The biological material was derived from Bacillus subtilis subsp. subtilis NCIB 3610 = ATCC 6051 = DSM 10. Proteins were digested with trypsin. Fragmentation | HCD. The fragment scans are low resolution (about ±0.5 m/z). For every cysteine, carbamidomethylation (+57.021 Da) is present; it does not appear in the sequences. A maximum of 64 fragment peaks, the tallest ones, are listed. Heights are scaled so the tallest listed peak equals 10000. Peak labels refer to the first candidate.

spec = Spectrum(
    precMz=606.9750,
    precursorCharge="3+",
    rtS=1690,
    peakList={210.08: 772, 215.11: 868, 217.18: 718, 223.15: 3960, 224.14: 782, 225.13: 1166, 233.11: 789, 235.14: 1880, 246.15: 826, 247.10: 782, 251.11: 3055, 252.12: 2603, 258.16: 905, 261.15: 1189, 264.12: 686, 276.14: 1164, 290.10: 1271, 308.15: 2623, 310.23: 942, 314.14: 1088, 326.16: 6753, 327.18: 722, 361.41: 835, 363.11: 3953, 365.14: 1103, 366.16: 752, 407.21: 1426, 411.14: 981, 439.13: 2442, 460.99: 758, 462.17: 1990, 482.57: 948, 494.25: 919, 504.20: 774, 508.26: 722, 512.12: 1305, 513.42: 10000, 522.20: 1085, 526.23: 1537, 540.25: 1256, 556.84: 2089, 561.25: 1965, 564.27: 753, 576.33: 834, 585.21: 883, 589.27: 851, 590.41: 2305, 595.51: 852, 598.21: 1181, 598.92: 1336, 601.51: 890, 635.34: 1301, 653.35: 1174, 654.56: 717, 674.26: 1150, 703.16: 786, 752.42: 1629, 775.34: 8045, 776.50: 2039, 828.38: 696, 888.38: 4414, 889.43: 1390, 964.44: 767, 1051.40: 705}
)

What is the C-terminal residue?
K = lysine.

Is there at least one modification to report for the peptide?
The answer is no.

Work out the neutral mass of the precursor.
Result 1817.903 Da; calc: (m/z − 1.00728) × 3.

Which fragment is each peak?
235.14 b2-NH3 | 310.23 y2 | 365.14 b3 | 494.25 b4-H2O | 512.12 b4 | 540.25 b10-H2O++ | 585.21 y5 | 590.41 y11++ | 653.35 b12++

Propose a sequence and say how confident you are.
NHIFKPAGMTHAGFYK [0.99]

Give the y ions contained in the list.
y2, y5 and y11.